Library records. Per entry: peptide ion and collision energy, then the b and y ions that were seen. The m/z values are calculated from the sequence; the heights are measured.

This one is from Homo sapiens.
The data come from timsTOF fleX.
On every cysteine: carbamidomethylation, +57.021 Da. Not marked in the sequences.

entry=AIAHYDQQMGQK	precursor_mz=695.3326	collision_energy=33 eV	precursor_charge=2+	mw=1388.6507
#MZ	Rel. Int. %	Annotation
332.1928	100	y(3)
393.2245	72	b(4)
1134.4996	45	y(9)
256.1656	44	b(3)
671.3148	40	b(6)
1058.4724	34	b(9)
556.2878	34	b(5)
591.2919	33	y(5)
799.3734	32	b(7)
834.3774	32	y(7)
927.4319	31	b(8)
463.2333	30	y(4)
997.4407	30	y(8)
1205.5367	28	y(10)
719.3505	25	y(6)
1115.4939	25	b(10)
1243.5525	23	b(11)
END

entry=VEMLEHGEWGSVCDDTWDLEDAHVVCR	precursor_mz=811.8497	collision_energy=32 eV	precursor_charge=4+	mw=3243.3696
#MZ	Rel. Int. %	Annotation
677.8085	100	b(12)++
808.3621	85	y(13)++
945.8909	79	y(15)++
371.1949	78	y(6)++
865.8755	76	y(14)++
602.2854	74	b(5)
533.2864	66	y(4)
757.8238	64	b(13)++
556.2475	60	b(9)++
1111.4877	59	b(9)
815.3372	58	b(14)++
1354.6096	54	b(12)
1168.5092	51	b(10)
750.8486	36	y(12)++
END

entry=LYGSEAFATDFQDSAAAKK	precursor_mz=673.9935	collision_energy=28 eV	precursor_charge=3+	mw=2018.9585
#MZ	Rel. Int. %	Annotation
872.4128	100	y(17)++
843.9021	98	y(16)++
953.9445	86	y(18)++
626.8121	57	y(12)++
839.3934	56	b(8)
277.1547	56	b(2)
421.2082	53	b(4)
800.3861	52	y(15)++
768.3563	49	b(7)
334.1761	47	b(3)
1399.6852	47	y(13)
700.3463	46	y(13)++
965.5051	40	y(9)
690.3781	40	y(7)
735.8648	40	y(14)++
621.2878	39	b(6)
550.2507	31	b(5)
818.4366	22	y(8)
1445.6219	6	b(13)
END

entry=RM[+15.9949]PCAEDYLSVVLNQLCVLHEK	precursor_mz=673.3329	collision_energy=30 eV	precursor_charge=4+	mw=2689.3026
#MZ	Rel. Int. %	Annotation
769.9216	100	y(13)++
676.8714	64	y(11)++
1039.3972	55	b(8)
785.3975	52	y(6)
520.2022	44	b(8)++
826.4636	38	y(14)++
726.4056	36	y(12)++
876.3339	35	b(7)
438.6706	31	b(7)++
526.2984	31	y(4)
576.7443	30	b(9)++
632.2643	27	b(5)
898.4815	26	y(7)
627.3372	24	y(10)++
561.2272	23	b(4)
965.5088	22	y(16)++
570.7952	21	y(9)++
413.2143	20	y(3)
316.6358	19	b(5)++
761.3069	18	b(6)
719.3287	18	b(12)++
907.9953	18	y(15)++
896.9214	18	b(15)++
1026.5400	17	y(8)
381.1571	17	b(6)++
281.1172	16	b(4)++
620.2603	16	b(10)++
304.1438	13	b(2)
775.8707	13	b(13)++
1451.8040	10	y(12)
625.3668	10	y(5)
1140.5830	10	y(9)
1152.4812	10	b(9)
669.7945	9	b(11)++
1030.0300	9	y(17)++
1065.5486	9	y(18)++
1253.6671	9	y(10)
1239.5133	8	b(10)
1352.7355	7	y(11)
276.1554	5	y(2)
401.1966	4	b(3)
END

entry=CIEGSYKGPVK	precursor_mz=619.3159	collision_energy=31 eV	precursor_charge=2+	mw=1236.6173
#MZ	Rel. Int. %	Annotation
964.5098	100	y(9)
835.4672	63	y(8)
691.4138	52	y(6)
400.2554	46	y(4)
403.1646	46	b(3)
274.1220	45	b(2)
895.3978	35	b(8)
528.3504	31	y(5)
1077.5939	29	y(10)
710.2814	23	b(6)
778.4457	18	y(7)
1091.5190	7	b(10)
END